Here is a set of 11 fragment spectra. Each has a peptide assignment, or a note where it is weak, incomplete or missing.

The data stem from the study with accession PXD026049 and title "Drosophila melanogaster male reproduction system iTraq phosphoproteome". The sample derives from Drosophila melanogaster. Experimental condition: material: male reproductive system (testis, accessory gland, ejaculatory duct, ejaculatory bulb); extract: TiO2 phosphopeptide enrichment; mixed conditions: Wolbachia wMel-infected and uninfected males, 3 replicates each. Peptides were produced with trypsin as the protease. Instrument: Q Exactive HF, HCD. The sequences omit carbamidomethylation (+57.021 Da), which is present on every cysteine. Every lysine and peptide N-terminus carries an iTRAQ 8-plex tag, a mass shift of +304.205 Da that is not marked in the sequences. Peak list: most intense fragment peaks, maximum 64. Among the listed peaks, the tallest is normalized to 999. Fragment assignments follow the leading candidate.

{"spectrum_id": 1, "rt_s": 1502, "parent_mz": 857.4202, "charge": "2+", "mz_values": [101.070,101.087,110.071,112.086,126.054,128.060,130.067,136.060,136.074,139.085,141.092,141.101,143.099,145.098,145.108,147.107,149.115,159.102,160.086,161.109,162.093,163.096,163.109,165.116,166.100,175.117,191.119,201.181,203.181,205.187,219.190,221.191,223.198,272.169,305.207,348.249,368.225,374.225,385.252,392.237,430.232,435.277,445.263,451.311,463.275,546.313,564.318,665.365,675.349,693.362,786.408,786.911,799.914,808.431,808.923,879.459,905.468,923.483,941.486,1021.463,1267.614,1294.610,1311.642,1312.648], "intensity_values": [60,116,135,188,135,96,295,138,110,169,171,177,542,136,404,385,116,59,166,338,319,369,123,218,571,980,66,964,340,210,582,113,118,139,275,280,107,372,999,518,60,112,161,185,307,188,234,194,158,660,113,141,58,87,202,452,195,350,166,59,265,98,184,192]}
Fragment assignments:
  175.117 y1 +R
  385.252 y3 +PL
  1021.463 y9
  392.237 b1 +S
  463.275 b2 +A
  564.318 b3 +T
  693.362 b4 +E
  368.225 y3-NH3
  923.483 y9-H3PO4
  445.263 b2-H2O
  546.313 b3-H2O
  675.349 b4-H2O
  435.277 a2
  808.431 precursor-H3PO4++
  112.086 R-NH3 immonium
  305.207 cleaved tag
Possible peptides:
#1 SATEPPSSTS(ph)PLR, low
#2 SATEPPS(ph)STSPLR, very low
#3 SATEPPSS(ph)TSPLR, very low
#4 SATEPPSST(ph)SPLR, very low
Precursor neutral mass: 1712.826 Da

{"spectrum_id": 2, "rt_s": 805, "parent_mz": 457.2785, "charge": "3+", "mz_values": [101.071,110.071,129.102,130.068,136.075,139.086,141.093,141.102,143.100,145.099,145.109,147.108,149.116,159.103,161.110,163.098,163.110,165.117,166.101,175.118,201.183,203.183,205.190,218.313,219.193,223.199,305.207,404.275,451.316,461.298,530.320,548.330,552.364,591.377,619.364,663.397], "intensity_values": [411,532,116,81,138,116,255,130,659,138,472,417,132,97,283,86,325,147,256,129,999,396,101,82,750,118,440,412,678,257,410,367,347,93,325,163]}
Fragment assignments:
  451.316 y1 +K
  552.364 y2 +T
  404.275 b1 +V
  461.298 b2 +G
  548.330 b3 +S
  619.364 b4 +A
  663.397 y3-NH3
  530.320 b3-H2O
  101.071 Q immonium
Possible peptides:
#1 VGSAAQTK, very high
Chemical formula: C45[13C]14H104N16[15N]2O18 | Bond coverage: 6 of 7 | Protein match: ATP synthase subunit alpha, mitochondrial (blw, P35381) | Position in protein: 416-423 | Precursor neutral mass: 1368.814 Da

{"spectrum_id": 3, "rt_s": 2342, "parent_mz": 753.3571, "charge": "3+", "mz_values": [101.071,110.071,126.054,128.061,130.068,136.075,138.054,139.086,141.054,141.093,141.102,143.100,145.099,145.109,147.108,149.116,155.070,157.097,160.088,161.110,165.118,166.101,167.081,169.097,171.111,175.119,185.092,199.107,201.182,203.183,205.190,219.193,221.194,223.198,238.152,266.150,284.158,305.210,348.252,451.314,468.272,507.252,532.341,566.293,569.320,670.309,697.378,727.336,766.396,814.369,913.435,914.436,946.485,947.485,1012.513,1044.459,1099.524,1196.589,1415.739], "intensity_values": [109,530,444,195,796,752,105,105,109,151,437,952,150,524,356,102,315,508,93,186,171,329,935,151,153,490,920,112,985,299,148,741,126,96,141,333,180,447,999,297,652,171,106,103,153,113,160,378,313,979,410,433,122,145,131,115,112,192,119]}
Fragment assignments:
  175.119 y1 +R
  507.252 y5
  670.309 y6 +Y
  727.336 y7 +G
  814.369 y8 +S
  913.435 y9 +V
  1012.513 y10 +V
  1099.524 y11 +S
  1196.589 y12 +P
  468.272 b1 +Y
  569.320 b2 +T
  697.378 b3 +Q
  766.396 b4-H3PO4
  1044.459 b6-H2O
  266.150 internal PSV-H2O
  284.158 internal PSV
  101.071 Q immonium
  136.075 Y immonium
  305.210 cleaved tag
  914.436 y9 isotope
Possible peptides:
#1 YTQS(ph)PTPSVVSGYSSASR, high
#2 YTQSPT(ph)PSVVSGYSSASR, very low
Chemical formula: C87[13C]7H149N25[15N]O36P | Bond coverage: 12 of 17 | Protein match: Protein unc-50 homolog (Unc50, Q9VHN5) | Position in protein: 9-26 | Precursor neutral mass: 2257.049 Da

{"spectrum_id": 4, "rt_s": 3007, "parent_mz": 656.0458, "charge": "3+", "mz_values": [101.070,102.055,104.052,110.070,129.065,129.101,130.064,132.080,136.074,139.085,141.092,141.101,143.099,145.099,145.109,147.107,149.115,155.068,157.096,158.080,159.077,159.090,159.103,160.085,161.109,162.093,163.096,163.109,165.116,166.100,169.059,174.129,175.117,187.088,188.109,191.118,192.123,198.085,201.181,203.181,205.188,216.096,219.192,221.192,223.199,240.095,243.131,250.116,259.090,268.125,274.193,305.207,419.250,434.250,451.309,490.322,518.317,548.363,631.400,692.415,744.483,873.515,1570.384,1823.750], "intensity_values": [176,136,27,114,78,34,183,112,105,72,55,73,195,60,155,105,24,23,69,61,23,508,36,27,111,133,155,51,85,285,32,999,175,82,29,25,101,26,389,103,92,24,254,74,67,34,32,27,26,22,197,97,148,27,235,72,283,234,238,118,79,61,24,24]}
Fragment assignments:
  451.309 y1 +K
  548.363 y2 +P
  692.415 y4 +GS
  419.250 b1 +N
  518.317 b2 +V
  631.400 b3 +I
  744.483 b4 +I
  873.515 b5 +E
  490.322 a2
  101.070 Q immonium
  102.055 E immonium
  159.090 W immonium
  305.207 cleaved tag
Possible peptides:
#1 NVIIEQSWGSPK, very high
Chemical formula: C75[13C]14H144N22[15N]2O25 | Bond coverage: 8 of 11 | Precursor neutral mass: 1965.116 Da

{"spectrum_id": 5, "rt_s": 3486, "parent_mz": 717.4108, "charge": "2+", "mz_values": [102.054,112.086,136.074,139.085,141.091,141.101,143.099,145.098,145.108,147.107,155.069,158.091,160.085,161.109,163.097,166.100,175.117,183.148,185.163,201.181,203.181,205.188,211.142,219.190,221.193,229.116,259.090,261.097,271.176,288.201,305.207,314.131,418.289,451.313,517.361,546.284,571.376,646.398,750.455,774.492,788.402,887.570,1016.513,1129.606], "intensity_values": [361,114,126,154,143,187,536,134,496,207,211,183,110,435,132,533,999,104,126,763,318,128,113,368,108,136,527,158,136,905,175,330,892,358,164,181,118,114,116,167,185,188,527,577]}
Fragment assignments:
  175.117 y1 +R
  288.201 y2 +L
  546.284 y4 +EE
  788.402 y6 +LE
  1016.513 y8 +VE
  418.289 b1 +I
  517.361 b2 +V
  646.398 b3 +E
  158.091 y1-NH3
  271.176 y2-NH3
  102.054 E immonium
  112.086 R-NH3 immonium
  305.207 cleaved tag
Possible peptides:
#1 IVELEEELR, very high
Chemical formula: C56[13C]7H108N15[15N]O21 | Bond coverage: 6 of 8 | Precursor neutral mass: 1432.807 Da

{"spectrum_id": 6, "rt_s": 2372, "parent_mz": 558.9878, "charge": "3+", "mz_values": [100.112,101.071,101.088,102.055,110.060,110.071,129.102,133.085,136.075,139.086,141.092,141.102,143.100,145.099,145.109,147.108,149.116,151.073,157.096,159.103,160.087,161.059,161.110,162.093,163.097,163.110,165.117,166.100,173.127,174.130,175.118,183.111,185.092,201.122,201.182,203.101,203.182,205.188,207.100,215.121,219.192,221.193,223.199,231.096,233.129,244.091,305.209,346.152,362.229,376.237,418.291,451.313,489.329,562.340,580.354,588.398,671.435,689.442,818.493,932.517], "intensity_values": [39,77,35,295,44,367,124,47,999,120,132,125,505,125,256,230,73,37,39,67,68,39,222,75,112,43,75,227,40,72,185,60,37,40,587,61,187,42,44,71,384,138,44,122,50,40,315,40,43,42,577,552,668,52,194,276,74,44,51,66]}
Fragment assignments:
  451.313 y1 +K
  580.354 y2 +E
  418.291 b1 +L
  489.329 b2 +A
  588.398 b3 +V
  689.442 b4 +T
  818.493 b5 +E
  932.517 b6 +N
  562.340 y2-H2O
  671.435 b4-H2O
  102.055 E immonium
  136.075 Y immonium
  305.209 cleaved tag
Possible peptides:
#1 LAVTENYEK, very high
Chemical formula: C61[13C]14H123N17[15N]2O23 | Bond coverage: 8 of 8 | Protein match: Nuclear migration protein nudC (nudC, Q9VVA6) | Position in protein: 63-71 | Precursor neutral mass: 1673.942 Da

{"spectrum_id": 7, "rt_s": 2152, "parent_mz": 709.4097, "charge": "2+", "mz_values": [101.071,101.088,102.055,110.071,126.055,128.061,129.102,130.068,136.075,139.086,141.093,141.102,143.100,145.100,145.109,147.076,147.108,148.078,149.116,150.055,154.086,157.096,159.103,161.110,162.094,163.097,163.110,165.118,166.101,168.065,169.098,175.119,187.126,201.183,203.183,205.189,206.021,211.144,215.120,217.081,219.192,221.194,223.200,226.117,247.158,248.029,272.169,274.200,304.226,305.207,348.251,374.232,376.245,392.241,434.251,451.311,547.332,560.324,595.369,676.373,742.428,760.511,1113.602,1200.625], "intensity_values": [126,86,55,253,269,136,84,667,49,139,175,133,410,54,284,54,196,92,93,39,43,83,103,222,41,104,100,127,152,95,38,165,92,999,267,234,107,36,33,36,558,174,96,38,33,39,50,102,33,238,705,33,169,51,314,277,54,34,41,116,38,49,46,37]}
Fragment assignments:
  451.311 y1 +K
  595.369 y3 +GS
  742.428 y4 +F
  434.251 b1 +E
  547.332 b2 +I
  676.373 b3 +E
  102.055 E immonium
  305.207 cleaved tag
Possible peptides:
#1 EIEFGSK, high
Chemical formula: C50[13C]14H104N14[15N]2O19 | Bond coverage: 5 of 6 | Precursor neutral mass: 1416.805 Da

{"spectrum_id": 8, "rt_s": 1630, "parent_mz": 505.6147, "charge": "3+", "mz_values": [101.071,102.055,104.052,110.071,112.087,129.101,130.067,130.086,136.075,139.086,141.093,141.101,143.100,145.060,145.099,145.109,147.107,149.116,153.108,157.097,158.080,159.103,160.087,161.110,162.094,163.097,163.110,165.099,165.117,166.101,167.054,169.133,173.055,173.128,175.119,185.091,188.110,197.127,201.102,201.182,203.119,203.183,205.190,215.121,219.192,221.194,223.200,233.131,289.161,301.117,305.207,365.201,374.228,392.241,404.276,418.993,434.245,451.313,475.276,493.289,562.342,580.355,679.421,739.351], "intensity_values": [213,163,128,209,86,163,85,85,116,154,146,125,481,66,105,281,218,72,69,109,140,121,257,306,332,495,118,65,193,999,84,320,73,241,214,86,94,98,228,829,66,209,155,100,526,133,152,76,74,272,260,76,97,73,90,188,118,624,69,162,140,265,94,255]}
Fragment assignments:
  451.313 y1 +K
  580.355 y2 +E
  679.421 y3 +V
  392.241 b1 +S
  493.289 b2 +T
  739.351 b4 +MD
  562.342 y2-H2O
  475.276 b2-H2O
  102.055 E immonium
  104.052 M immonium
  305.207 cleaved tag
Possible peptides:
#1 STMDPVEK, high
Chemical formula: C51[13C]14H111N15[15N]2O21S | Bond coverage: 6 of 7 | Protein match: Heat shock 70 kDa protein cognate 4 (Hsc70-4, P11147) | Position in protein: 312-319 | Precursor neutral mass: 1513.822 Da

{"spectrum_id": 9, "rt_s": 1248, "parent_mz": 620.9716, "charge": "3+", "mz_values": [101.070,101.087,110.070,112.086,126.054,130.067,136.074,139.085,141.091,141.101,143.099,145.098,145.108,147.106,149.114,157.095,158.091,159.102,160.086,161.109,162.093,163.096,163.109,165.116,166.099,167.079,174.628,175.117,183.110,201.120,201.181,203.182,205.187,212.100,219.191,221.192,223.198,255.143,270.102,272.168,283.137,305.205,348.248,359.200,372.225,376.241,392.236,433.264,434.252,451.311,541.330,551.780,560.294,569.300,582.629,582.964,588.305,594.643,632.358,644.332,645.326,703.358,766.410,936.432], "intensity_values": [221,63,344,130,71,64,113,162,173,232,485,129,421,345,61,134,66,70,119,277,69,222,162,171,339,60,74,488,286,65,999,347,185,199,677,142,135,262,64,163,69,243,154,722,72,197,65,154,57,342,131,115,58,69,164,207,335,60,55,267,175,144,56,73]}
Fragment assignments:
  175.117 y1 +R
  272.168 y2 +P
  359.200 y3 +S
  644.332 y6 +GLD
  551.780 b7++
  158.091 y1-NH3
  255.143 y2-NH3
  569.300 y5-H2O
  372.225 b4-H3PO4++
  560.294 b8-H3PO4++
  588.305 precursor-H3PO4+++
  112.086 R-NH3 immonium
Possible peptides:
#1 RRGS(ph)FGGDGLDSPR, high
Chemical formula: C67[13C]7H122N26[15N]O27P | Bond coverage: 5 of 13 | Protein match: Uncharacterized protein (Dmel\CG2871, Q9W4G9) | Precursor neutral mass: 1859.893 Da

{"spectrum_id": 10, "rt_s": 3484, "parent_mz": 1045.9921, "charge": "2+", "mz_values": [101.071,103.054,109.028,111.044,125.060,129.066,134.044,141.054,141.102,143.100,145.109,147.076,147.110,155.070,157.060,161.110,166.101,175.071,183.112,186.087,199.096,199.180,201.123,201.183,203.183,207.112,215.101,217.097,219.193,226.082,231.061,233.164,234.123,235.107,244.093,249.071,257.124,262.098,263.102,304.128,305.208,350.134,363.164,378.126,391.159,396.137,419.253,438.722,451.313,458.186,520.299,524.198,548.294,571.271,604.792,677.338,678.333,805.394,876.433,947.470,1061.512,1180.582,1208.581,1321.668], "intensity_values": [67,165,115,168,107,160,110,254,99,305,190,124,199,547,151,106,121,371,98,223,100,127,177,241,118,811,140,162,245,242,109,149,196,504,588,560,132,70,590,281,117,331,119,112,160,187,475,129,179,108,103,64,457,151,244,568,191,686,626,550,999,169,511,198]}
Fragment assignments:
  134.044 y1 +D
  249.071 y2 +D
  396.137 y3 +F
  419.253 b1 +N
  548.294 b2 +E
  677.338 b3 +E
  805.394 b4 +Q
  876.433 b5 +A
  947.470 b6 +A
  1061.512 b7 +N
  1208.581 b8 +F
  1321.668 b9 +L
  231.061 y2-H2O
  378.126 y3-H2O
  520.299 a2
  1180.582 a8
  257.124 internal AAN
  350.134 internal SFD
  458.186 internal EEQA
  101.071 Q immonium
Possible peptides:
#1 NEEQAANFLLSSSFDD, very high
Chemical formula: C83[13C]7H135N22[15N]O34 | Bond coverage: 12 of 15 | Protein match: UV excision repair protein RAD23 (Rad23, Q9V3W9) | Position in protein: 399-414 | Precursor neutral mass: 2089.970 Da

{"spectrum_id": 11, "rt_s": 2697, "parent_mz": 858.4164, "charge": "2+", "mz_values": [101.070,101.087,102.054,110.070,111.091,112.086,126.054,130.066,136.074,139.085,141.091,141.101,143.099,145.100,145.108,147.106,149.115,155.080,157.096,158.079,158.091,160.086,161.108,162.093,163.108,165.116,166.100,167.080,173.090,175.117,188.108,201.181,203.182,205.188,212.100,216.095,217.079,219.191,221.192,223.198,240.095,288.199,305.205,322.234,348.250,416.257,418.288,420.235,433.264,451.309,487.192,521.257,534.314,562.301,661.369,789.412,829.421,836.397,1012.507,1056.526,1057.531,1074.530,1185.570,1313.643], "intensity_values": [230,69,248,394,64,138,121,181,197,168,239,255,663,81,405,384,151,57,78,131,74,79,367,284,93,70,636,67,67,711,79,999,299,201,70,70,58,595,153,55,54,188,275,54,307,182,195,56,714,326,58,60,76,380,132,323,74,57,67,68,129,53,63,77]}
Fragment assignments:
  175.117 y1 +R
  288.199 y2 +L
  416.257 y3 +Q
  789.412 y6 +PFE
  433.264 b1 +Q
  562.301 b2 +E
  158.091 y1-NH3
  1056.526 y9-H3PO4
  1185.570 y10-H3PO4
  829.421 b5-H3PO4
  534.314 a2
  101.070 Q immonium
  102.054 E immonium
  112.086 R-NH3 immonium
Possible peptides:
#1 QEPTS(ph)PFEQLR, moderate
#2 QEPT(ph)SPFEQLR, very low
Protein match: Centrosome-associated zinc finger protein Cp190 (Cp190, Q24478) | Position in protein: 207-217 | Precursor neutral mass: 1714.818 Da